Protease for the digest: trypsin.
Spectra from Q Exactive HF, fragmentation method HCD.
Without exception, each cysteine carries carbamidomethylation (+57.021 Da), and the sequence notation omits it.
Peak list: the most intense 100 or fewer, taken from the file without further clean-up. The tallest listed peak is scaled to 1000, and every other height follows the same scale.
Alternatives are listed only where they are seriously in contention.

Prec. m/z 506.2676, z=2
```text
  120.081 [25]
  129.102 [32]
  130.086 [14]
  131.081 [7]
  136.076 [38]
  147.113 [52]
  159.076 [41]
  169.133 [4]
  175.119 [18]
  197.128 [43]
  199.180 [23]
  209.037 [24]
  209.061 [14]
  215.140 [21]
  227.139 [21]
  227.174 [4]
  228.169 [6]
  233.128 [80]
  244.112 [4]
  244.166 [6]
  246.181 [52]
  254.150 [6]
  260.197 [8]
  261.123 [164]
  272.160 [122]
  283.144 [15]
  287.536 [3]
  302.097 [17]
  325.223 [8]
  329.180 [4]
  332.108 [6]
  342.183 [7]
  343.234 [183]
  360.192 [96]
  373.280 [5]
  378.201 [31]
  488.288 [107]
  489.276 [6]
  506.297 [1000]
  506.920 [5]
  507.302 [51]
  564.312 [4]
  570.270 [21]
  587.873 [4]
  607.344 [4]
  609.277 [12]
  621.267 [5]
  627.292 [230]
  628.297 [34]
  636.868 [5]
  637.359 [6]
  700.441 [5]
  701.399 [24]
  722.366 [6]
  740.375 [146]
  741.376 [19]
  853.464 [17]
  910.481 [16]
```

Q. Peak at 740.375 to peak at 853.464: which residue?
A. The spacing of 113.089 matches leucine or isoleucine (L/I), whose residue mass is 113.084.

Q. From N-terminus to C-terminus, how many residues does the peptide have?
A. Peptide length = 9 residues.

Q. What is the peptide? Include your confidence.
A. TGLIGTMYR
How sure: firm
Alternatives: n/a

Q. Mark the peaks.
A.
ion	m/z
a2	131.081
imm(Y)	136.076
b2	159.076
y1	175.119
a3	244.166
b3-H2O	254.150
b3	272.160
y4	570.270
y5-H2O	609.277
y5	627.292
y5 isotope	628.297
y6-H2O	722.366
y6	740.375
y6 isotope	741.376
y7	853.464
y8	910.481

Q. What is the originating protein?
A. UDP-N-acetylmuramoyl-L-alanyl-D-glutamate--2,6-diaminopimelate ligase (murE, A0A3S6QQ19, Liquorilactobacillus hordei), residues 133 to 141.

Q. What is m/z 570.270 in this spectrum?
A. The peak at m/z 570.270 comes from y4, that is, the last 4 residues (TMYR), charge 1+.